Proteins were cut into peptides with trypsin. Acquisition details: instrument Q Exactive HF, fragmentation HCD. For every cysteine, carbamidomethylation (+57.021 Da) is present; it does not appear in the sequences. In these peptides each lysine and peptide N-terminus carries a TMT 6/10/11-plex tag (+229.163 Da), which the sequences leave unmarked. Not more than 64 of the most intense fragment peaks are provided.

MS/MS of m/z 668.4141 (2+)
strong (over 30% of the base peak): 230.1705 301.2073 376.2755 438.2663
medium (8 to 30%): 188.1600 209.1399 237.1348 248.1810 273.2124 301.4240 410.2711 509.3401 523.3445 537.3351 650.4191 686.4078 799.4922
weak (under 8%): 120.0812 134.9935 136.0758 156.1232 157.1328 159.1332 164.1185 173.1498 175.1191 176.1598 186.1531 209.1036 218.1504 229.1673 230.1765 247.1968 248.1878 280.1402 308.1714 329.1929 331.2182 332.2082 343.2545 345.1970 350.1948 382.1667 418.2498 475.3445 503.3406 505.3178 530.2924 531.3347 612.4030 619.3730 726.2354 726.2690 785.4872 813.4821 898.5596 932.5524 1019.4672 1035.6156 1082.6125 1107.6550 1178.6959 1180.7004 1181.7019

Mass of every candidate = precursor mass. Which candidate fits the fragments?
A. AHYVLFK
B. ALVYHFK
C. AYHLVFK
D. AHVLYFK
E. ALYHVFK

D (AHVLYFK). Compare the matched b and y ions: 7 for A, 5 for B, 5 for C, 11 for D and 5 for E.

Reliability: 0.99
Peaks accounted for: y1 376.2755, y2 523.3445, y3 686.4078, y4 799.4922, y5 898.5596, y6 1035.6156, b1 301.2073, b2 438.2663, b3 537.3351, b4 650.4191, b5 813.4821, a1 273.2124, a2 410.2711, a3 509.3401, a5 785.4872, int(HV-CO) 209.1399, int(HV) 237.1348, F immonium 120.0812, Y immonium 136.0758, cleaved tag 230.1705